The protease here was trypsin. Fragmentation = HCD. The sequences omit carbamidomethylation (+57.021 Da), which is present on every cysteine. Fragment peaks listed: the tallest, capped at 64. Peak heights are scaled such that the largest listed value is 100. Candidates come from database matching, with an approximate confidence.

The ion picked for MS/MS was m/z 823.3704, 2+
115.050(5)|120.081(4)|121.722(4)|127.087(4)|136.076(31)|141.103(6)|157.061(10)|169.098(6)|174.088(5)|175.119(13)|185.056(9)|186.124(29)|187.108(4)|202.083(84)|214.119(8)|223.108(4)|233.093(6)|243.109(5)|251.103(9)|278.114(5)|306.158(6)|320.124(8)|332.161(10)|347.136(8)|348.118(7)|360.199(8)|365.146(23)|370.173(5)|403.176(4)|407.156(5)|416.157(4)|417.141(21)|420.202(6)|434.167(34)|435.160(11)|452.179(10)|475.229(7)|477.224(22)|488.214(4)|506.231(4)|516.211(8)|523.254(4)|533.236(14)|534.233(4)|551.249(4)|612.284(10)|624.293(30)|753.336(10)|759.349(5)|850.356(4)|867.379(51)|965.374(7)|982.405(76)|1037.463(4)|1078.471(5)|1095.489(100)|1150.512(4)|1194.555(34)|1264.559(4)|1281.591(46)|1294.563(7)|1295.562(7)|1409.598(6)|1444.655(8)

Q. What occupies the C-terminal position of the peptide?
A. R, arginine.

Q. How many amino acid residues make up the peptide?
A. The peptide is 14 residues long.

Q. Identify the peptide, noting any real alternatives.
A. SNYSVIDNEFGNMR (almost certain, 99%)

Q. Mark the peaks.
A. F immonium at 120.081, Y immonium at 136.076, internal SV-18 at 169.098, a2 at 174.088, y1 at 175.119, b2-17 at 185.056, internal SV at 187.108, b2 at 202.083, internal YS-28 at 223.108, internal YS-18 at 233.093, internal YS at 251.103, internal NY at 278.114, y2 at 306.158, b3-18 at 347.136, b3-17 at 348.118, b3 at 365.146, y3-17 at 403.176, y3 at 420.202, b4-18 at 434.167, b4 at 452.179, y4 at 477.224, a5 at 523.254, b5-18 at 533.236, b5 at 551.249, y5 at 624.293, y6 at 753.336, y7-17 at 850.356, y7 at 867.379, y8-17 at 965.374, y8 at 982.405, y9-17 at 1078.471, y9 at 1095.489, y10 at 1194.555, y11-17 at 1264.559, y11 at 1281.591, y12 at 1444.655

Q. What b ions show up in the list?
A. b2, b3, b4 and b5.